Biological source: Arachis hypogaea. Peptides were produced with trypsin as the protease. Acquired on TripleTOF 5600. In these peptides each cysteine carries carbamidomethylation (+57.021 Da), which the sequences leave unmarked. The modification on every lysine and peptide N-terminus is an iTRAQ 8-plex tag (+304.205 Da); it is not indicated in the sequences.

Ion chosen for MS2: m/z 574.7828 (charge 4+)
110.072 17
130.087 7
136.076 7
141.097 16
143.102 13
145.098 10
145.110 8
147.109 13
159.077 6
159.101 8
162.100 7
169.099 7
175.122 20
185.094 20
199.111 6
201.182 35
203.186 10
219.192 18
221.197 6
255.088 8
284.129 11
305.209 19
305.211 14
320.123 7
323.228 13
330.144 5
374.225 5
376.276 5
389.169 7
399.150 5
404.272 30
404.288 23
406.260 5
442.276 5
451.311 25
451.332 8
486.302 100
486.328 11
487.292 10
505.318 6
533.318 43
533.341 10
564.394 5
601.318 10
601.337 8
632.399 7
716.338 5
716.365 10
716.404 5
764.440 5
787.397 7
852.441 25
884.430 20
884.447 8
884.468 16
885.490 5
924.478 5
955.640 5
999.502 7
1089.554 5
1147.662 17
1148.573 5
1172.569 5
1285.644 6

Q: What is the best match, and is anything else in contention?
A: VEFGDATTTADPADDPTIR (99%)

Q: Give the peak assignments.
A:
m/z 175.12: y1
m/z 486.30: y4
m/z 601.34: y5
m/z 716.37: y6
m/z 787.40: y7
m/z 884.45: y8
m/z 404.29: b1
m/z 533.32: b2
m/z 852.44: b5
m/z 1148.57: precursor^2
m/z 320.12: FGD internal
m/z 389.17: DATT internal
m/z 399.15: DPAD internal
m/z 305.21: intact tag

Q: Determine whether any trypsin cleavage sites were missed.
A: None present.

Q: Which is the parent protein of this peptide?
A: Pyrophosphate--fructose 6-phosphate 1-phosphotransferase subunit alpha (PFP-ALPHA, A0A445B0R4), residues 71 to 89.

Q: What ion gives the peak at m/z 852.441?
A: The ion b5 gives the peak at m/z 852.441; it corresponds to the first 5 residues (VEFGD), charge 1+.